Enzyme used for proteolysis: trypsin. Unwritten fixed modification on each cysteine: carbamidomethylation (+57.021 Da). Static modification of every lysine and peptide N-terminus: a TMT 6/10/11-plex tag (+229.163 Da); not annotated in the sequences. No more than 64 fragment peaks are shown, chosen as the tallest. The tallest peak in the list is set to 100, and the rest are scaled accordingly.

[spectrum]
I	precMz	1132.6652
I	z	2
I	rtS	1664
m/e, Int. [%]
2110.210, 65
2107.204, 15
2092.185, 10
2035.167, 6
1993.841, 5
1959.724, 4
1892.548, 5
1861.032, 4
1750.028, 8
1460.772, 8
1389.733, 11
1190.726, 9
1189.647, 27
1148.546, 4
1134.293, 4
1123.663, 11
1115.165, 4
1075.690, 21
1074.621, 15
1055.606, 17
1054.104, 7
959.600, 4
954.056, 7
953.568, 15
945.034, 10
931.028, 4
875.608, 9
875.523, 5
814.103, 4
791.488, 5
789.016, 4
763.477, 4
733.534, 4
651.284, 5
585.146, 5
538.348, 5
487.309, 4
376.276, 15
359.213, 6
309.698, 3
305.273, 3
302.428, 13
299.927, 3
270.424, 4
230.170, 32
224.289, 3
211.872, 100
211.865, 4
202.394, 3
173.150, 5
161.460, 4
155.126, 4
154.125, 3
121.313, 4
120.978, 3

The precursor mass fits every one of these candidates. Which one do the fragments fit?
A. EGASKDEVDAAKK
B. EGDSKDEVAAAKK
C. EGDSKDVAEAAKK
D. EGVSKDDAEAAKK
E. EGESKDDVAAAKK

Choice D, EGVSKDDAEAAKK. Tally of matched b and y ions: 8 for A, 8 for B, 11 for C, 16 for D and 8 for E.

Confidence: almost certain
Fragment assignments: 230.170 is tag ion; 359.213 is b1; 376.276 is y1; 487.309 is a3; 538.348 is y6++; 733.534 is y2; 875.523 is y10++; 875.608 is y4; 945.034 is b12++; 953.568 is y12++; 959.600 is b5; 1074.621 is b6; 1075.690 is y6; 1123.663 is prec-H2O++; 1189.647 is b7; 1190.726 is y7; 1389.733 is b9; 1460.772 is b10; 1750.028 is y10